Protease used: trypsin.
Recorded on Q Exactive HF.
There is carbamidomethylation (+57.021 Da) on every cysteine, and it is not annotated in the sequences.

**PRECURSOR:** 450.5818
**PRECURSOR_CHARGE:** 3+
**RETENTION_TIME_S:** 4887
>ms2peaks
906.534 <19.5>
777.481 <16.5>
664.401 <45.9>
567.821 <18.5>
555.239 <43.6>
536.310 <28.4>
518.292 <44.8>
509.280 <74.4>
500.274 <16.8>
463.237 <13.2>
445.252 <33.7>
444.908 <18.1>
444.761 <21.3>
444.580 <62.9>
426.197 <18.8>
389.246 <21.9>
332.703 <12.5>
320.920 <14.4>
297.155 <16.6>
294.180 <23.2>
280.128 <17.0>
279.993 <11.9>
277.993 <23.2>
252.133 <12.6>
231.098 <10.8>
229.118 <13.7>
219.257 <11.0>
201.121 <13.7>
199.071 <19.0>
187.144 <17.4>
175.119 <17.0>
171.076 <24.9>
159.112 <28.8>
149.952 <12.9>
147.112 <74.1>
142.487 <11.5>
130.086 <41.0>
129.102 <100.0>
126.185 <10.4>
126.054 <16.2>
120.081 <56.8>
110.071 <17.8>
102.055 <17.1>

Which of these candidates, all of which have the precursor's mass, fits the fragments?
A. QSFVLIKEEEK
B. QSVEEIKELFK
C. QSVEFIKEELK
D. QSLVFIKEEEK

QSVEEIKELFK, listed as B.

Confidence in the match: firm, 99%
Ions assigned: immonium E = 102.055, immonium F = 120.081, y1-H2O = 129.102, y1-NH3 = 130.086, y1 = 147.112, b2-NH3 = 199.071, internal-VE-CO = 201.121, internal-VE = 229.118, y2 = 294.180, b3-H2O = 297.155, y5++ = 332.703, y6++ = 389.246, b4-H2O = 426.197, p-H2O+++ = 444.580, y7-H2O++ = 444.761, p-NH3+++ = 444.908, y7-NH3++ = 445.252, b8-H2O++ = 463.237, y8-H2O++ = 509.280, y8++ = 518.292, y4 = 536.310, b5-H2O = 555.239, y9++ = 567.821, y5 = 664.401, y6 = 777.481, y7 = 906.534